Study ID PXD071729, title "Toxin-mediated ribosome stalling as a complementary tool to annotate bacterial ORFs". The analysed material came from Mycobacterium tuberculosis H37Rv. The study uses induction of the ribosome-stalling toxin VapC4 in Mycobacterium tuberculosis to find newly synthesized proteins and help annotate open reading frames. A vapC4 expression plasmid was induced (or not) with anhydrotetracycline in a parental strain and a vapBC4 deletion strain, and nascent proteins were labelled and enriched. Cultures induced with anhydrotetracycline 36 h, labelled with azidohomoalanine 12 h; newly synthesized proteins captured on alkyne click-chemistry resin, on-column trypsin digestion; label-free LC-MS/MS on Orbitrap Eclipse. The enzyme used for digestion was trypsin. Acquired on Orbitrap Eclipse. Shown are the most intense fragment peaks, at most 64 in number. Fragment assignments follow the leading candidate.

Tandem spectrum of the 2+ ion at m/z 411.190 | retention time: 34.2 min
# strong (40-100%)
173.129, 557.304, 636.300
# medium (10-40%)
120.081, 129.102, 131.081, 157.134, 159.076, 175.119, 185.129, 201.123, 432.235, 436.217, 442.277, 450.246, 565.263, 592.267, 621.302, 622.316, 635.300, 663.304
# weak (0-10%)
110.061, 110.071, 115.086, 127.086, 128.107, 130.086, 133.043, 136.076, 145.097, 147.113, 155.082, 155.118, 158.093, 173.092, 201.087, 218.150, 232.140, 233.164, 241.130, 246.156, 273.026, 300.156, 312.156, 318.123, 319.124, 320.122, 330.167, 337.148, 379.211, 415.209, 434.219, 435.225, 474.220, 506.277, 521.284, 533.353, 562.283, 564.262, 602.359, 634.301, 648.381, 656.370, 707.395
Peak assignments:
m/z 131.081: a2
m/z 133.043: imm. C(cam)
m/z 158.093: y1-NH3
m/z 159.076: b2
m/z 175.119: y1
m/z 246.156: y2
m/z 415.209: y3-NH3
m/z 432.235: y3
m/z 592.267: y4
m/z 663.304: y5
Candidate peptides:
- SAAC[Carbamidomethyl]WAR	99%
Modifications: carbamidomethylation on C4 | Chemical formula: C34H52N12O10S | Bond coverage: 5 of 6 | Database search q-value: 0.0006 | Protein: Mycofactocin precursor peptide peptidase (mftE, P9WP59) | Protein positions: 114-120 | Taxon: Mycobacterium tuberculosis | Observed mass: 820.365 Da | Residues the ladder does not order: S1-A2